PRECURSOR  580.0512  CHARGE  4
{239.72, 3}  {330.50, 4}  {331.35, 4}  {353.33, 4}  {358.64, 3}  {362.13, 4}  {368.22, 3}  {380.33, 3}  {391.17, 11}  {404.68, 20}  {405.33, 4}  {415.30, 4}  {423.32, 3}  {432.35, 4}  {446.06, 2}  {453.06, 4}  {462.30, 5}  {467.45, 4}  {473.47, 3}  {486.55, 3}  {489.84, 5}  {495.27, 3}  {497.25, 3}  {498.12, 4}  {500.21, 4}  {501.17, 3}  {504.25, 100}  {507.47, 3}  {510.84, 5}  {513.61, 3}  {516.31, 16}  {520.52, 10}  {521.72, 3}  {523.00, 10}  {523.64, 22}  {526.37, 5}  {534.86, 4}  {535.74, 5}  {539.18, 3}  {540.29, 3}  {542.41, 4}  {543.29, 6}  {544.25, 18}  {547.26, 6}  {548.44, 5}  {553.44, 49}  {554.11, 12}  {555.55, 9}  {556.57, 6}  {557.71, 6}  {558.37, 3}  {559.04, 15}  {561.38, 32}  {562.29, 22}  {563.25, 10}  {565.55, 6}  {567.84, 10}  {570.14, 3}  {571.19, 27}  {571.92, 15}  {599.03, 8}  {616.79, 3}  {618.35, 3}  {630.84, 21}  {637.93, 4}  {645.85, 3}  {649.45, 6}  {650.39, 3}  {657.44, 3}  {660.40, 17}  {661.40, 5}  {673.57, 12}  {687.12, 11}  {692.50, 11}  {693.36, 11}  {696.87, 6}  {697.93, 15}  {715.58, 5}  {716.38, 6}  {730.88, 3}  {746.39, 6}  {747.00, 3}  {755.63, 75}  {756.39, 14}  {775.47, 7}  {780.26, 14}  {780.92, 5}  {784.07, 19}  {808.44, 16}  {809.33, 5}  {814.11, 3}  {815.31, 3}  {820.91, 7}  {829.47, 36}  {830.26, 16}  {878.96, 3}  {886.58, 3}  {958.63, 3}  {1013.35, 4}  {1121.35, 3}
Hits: {"KIWC(cam)YGPDNRGPNVVVDVTK": 0.99}
Precursor mass error: +3.1 ppm | Explained intensity: 49% | Cleavages seen: 8 of 19 | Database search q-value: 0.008 | From protein: Elongation factor 2 (Tb10.70.2650, Q38BE4) | Organism: Trypanosoma brucei | Observed mass: 2316.176 Da | Order not fixed by the main ion series: K1-W3, C4-Y5, P7-N9, R10-N13, D17-K20
Marked peaks: 504.25 y14³⁺, 755.63 y14²⁺, 553.44 b14³⁺, 829.47 b14²⁺, 561.38 y5, 630.84 y17³⁺, 404.68 b6²⁺, 784.07 y15²⁺, 544.25 y5-NH3, 660.40 y6, 808.44 b6, 697.93 y13-H2O²⁺, 780.26 b13²⁺, 523.00 y15³⁺, 567.84 b9²⁺, 520.52 b13³⁺, 809.33 b6 13C, 462.30 y4, 661.40 y6 13C

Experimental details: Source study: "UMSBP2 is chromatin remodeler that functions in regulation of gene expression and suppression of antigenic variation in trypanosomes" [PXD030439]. The origin of the sample is Trypanosoma brucei. Conditions of this sample: material: cell lysate; treatment: affinity pull-down with TbUMSBP2 bait; extract: high-salt eluate, SDS-PAGE gel band, tryptic digest. Cleaved with trypsin. MS2 spectra: CID, acquired on LTQ Orbitrap. Fragment masses are of low resolution, good to about 0.5 m/z.